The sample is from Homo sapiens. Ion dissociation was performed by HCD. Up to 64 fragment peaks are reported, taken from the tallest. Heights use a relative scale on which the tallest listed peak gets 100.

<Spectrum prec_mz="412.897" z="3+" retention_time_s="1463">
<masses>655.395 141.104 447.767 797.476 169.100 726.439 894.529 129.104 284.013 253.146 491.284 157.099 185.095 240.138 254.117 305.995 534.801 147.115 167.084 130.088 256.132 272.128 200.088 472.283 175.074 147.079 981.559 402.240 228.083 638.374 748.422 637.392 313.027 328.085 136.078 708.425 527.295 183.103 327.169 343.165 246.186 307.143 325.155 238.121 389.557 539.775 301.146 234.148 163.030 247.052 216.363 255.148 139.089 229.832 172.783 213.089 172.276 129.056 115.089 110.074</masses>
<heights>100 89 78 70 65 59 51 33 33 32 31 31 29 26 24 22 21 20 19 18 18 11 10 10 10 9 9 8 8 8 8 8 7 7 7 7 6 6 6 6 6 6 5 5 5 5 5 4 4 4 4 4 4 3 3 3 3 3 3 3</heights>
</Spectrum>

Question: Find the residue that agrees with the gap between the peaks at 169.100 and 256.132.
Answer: They sit 87.032 apart, and that matches serine (S) (residue mass 87.032).

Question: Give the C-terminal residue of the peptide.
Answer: The residue is lysine (K).

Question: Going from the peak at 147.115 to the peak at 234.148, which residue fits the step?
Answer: The distance between the peaks is 87.033, which fits the residue mass of serine (S), 87.032.

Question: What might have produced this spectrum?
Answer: {"APSSPAAPRPASK": 0.99}

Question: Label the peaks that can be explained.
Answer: 129.104 -> y1-H2O, 130.088 -> y1-NH3, 141.104 -> a2, 147.079 -> int. SS-CO, 147.115 -> y1, 157.099 -> int. PS-CO, 167.084 -> int. PS-H2O, 169.100 -> b2, 175.074 -> int. SS, 185.095 -> int. PS, 234.148 -> y2, 238.121 -> b3-H2O, 240.138 -> int. PAA, 254.117 -> int. PSS-H2O, 256.132 -> b3, 272.128 -> int. PSS, 325.155 -> b4-H2O, 327.169 -> int. SPAA, 343.165 -> b4, 402.240 -> y4, 447.767 -> y9²⁺, 491.284 -> y10²⁺, 534.801 -> y11²⁺, 637.392 -> y6-H2O, 638.374 -> y6-NH3, 655.395 -> y6, 708.425 -> y7-H2O, 726.439 -> y7, 797.476 -> y8, 894.529 -> y9, 981.559 -> y10